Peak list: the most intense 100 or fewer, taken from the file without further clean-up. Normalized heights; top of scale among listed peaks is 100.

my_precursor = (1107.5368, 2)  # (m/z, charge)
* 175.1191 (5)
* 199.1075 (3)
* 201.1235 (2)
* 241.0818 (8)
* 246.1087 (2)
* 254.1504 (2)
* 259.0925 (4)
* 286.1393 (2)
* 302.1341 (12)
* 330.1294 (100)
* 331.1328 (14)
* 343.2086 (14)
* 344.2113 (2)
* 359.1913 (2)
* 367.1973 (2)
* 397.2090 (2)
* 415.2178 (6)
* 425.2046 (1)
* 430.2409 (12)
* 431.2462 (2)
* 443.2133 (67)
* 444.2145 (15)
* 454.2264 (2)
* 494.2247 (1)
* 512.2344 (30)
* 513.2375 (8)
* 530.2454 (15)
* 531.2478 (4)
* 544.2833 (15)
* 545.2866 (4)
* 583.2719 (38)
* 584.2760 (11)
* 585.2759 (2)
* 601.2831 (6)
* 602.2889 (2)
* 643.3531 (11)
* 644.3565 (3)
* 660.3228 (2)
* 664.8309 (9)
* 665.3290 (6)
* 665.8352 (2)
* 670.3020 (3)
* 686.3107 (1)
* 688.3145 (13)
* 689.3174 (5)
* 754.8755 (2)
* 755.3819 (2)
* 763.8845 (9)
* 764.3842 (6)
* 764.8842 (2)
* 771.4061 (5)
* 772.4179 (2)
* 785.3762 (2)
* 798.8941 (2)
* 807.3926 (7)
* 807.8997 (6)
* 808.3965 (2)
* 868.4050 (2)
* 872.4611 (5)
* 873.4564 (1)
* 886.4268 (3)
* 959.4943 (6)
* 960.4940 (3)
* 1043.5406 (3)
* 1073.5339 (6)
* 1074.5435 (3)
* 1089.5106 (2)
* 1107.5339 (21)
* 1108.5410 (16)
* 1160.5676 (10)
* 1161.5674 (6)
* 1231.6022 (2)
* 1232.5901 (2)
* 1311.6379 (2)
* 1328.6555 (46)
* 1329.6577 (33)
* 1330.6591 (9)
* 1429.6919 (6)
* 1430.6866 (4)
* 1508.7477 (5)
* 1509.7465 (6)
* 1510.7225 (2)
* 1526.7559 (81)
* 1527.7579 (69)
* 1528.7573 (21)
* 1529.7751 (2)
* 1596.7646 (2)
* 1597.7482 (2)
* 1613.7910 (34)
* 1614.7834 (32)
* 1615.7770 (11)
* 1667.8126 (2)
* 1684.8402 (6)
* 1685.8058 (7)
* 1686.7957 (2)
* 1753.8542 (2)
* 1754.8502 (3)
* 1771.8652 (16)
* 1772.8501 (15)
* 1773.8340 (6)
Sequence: (ac)-TDAISASPTPASNSTQVNSPAR
Conf.: 0.99
Other possibilities: nothing close
Mods: acetylation on the N-terminus
Monoisotopic mass: 2213.0560 Da
Matched intensity: 92%
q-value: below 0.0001
Neutral mass: 2213.059 Da
Residues whose order the peaks leave open: T1-D2, P20-A21
Peak labels: 330.1294 is b3 | 1526.7559 is y15 | 1527.7579 is y15 13C | 443.2133 is b4 | 1328.6555 is y13 | 583.2719 is b6-H2O | 1613.7910 is y16 | 1329.6577 is y13 13C | 1614.7834 is y16 13C | 512.2344 is b5-H2O | 1528.7573 is y15 13C2 | 1107.5339 is precursor++ | 1771.8652 is y18 | 444.2145 is b4 13C | 544.2833 is y5 | 530.2454 is b5 | 331.1328 is b3 13C | 343.2086 is y3 | 688.3145 is b7 | 430.2409 is y4 | 302.1341 is a3 | 643.3531 is y6 | 584.2760 is b6-H2O 13C | 1615.7770 is y16 13C2 | 1160.5676 is y11 | 763.8845 is y15++ | 1330.6591 is y13 13C2 | 664.8309 is y13++ | 241.0818 is b2-H2O | 513.2375 is b5-H2O 13C | 807.3926 is y16++ | 415.2178 is a4 | 807.8997 is y16++ 13C | 1073.5339 is y10 | 764.3842 is y15++ 13C | 1161.5674 is y11 13C | 959.4943 is y9 | 665.3290 is y13++ 13C | 601.2831 is b6 | 1509.7465 is y15-H2O 13C | 1429.6919 is y14 | 689.3174 is b7 13C | 175.1191 is y1 | 771.4061 is y7 | 1508.7477 is y15-H2O | 872.4611 is y8 | 259.0925 is b2 | 545.2866 is y5 13C | 531.2478 is b5 13C | 1430.6866 is y14 13C | 670.3020 is b7-H2O | 1754.8502 is y18-H2O 13C | 199.1075 is internal PT | 960.4940 is y9 13C | 644.3565 is y6 13C | 1074.5435 is y10 13C | 344.2113 is y3 13C | 665.8352 is y13++ 13C2 | 1231.6022 is y12 | 602.2889 is b6 13C | 1596.7646 is y16-NH3 | 286.1393 is internal SPT | 755.3819 is y15-H2O++ 13C | 1311.6379 is y13-NH3 | 660.3228 is a7 | 431.2462 is y4 13C | 754.8755 is y15-H2O++ | 201.1235 is internal IS | 359.1913 is internal ISAS | 868.4050 is b9-H2O | 1753.8542 is y18-H2O | 808.3965 is y16++ 13C2 | 1667.8126 is y17-NH3 | 764.8842 is y15++ 13C2 | 246.1087 is internal SAS | 454.2264 is internal PTPAS | 585.2759 is b6-H2O 13C2 | 367.1973 is internal PTPA | 425.2046 is b4-H2O

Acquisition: Protease used: trypsin. For these measurements the instrument was Orbitrap Exploris 480 and fragmentation was done by HCD.